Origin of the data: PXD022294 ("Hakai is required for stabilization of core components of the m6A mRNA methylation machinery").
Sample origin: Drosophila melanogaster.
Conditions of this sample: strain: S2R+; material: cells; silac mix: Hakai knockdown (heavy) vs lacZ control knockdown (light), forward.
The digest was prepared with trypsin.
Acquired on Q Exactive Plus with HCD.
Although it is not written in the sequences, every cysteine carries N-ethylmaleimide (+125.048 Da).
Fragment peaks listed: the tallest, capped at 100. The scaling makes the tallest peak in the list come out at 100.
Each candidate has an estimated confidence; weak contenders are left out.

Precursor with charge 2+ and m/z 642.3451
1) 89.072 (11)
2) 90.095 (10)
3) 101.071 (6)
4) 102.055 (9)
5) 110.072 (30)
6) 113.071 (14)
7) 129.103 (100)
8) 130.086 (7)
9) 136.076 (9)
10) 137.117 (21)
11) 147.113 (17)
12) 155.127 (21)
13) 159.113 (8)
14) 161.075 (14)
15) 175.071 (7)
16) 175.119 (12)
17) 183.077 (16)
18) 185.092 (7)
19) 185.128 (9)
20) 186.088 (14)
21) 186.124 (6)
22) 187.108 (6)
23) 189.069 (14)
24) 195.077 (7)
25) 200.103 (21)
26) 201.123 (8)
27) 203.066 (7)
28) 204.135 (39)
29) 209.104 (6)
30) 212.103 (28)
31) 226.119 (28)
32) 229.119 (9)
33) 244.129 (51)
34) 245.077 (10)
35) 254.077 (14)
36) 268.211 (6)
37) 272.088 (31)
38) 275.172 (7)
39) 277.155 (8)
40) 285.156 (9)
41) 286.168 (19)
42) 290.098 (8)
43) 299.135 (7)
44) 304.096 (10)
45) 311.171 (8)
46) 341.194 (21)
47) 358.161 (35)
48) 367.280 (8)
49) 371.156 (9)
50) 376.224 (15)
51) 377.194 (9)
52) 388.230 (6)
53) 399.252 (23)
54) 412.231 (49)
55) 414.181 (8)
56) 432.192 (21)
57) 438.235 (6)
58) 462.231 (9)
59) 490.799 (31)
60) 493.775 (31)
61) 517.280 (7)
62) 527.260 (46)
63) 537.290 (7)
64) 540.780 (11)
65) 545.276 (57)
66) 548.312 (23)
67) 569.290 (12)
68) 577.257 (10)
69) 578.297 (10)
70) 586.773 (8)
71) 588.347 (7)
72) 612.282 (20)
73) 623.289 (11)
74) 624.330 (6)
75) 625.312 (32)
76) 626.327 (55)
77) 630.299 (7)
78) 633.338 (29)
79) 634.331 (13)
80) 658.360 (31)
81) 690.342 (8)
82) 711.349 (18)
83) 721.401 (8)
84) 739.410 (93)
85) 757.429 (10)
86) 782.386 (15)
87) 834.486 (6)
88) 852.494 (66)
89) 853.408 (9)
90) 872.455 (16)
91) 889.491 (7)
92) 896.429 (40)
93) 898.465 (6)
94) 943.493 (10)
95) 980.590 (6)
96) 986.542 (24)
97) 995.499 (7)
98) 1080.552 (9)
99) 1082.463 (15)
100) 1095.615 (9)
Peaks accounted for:
mz,ion
147.11,y1 +K
204.14,y2 +G
341.19,y3 +H
412.23,y4 +A
527.26,y5 +D
626.33,y6 +V
739.41,y7 +I
852.49,y8 +L
980.59,y9 +K
490.80,y9^2
1095.62,y10 +D
548.31,y10^2
189.07,b2 +GM
304.10,b3 +D
432.19,b4 +K
545.28,b5 +L
658.36,b6 +I
757.43,b7 +V
872.46,b8 +D
943.49,b9 +A
1080.55,b10 +H
540.78,b10^2
569.29,b11^2 +G
129.10,y1-H2O
130.09,y1-NH3
186.12,y2-H2O
187.11,y2-NH3
721.40,y7-H2O
834.49,y8-H2O
414.18,b4-H2O
161.08,a2
517.28,a5
633.34,p-H2O^2
209.10,int(AH)
244.13,int(DK)
110.07,Imm-H
Candidate peptides:
1. GMDKLIVDAHGK, very high, 99%
Mods: none; Molecular formula: C55H94N16O17S; Precursor error: +4.1 ppm; Explained intensity: 53%; Protein match: T-complex protein 1 subunit eta (CCT7, Q9VHL2); Location: 43-54; Observed mass: 1282.676 Da; Order not shown by the fragments: G1-M2